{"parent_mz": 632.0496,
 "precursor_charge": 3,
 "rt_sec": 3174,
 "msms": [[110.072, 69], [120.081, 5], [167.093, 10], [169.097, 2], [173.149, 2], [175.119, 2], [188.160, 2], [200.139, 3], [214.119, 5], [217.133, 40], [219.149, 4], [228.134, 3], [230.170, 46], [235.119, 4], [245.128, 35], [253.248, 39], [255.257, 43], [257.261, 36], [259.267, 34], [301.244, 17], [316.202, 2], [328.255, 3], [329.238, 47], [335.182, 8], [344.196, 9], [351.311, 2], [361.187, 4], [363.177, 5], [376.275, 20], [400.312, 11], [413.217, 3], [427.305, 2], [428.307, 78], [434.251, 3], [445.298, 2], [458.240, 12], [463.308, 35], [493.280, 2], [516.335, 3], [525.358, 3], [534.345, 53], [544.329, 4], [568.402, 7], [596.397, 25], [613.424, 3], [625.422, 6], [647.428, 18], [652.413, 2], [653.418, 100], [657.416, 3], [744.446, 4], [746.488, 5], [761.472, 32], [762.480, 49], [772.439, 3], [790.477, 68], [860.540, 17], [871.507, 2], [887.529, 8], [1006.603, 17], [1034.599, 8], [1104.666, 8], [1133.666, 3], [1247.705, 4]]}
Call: [TMT6plex]-VVPAGHPFVNIASK[TMT6plex] (confidence 99%)
Modified residues: a TMT 6/10/11-plex tag on the N-terminus and a TMT 6/10/11-plex tag on K14 | Theoretical neutral mass: 1893.1242 Da | Mass error: +1.5 ppm | Intensity explained: 80% | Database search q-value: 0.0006 | Species: Pisum sativum | Peptide ends: one end was not made by the enzyme
Explained peaks: y1 = 376.275 | y2 = 463.308 | y3 = 534.345 | y4 = 647.428 | y5 = 761.472 | y6 = 860.540 | y8 = 1104.666 | b1 = 329.238 | b2 = 428.307 | b3 = 525.358 | b4 = 596.397 | b5 = 653.418 | b6 = 790.477 | b7 = 887.529 | b8 = 1034.599 | b9 = 1133.666 | b10 = 1247.705 | y2-H2O = 445.298 | y3-H2O = 516.335 | y5-NH3 = 744.446 | a1 = 301.244 | a2 = 400.312 | a4 = 568.402 | a5 = 625.422 | a6 = 762.480 | a8 = 1006.603 | int. PA = 169.097 | int. NI-CO = 200.139 | int. VN = 214.119 | int. PF-CO = 217.133 | int. NI = 228.134 | int. HP = 235.119 | int. PF = 245.128 | int. PFV = 344.196 | int. FVN = 361.187 | int. PAGH = 363.177 | int. PFVN = 458.240 | imm H = 110.072 | imm F = 120.081 | intact tag = 230.170

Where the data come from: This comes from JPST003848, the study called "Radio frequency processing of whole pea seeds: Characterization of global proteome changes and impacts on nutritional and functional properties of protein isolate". The sample was sourced from Lathyrus oleraceus subsp. oleraceus. Conditions of this sample: material: seed protein isolate. Protease used: trypsin. Instrument = Q Exactive.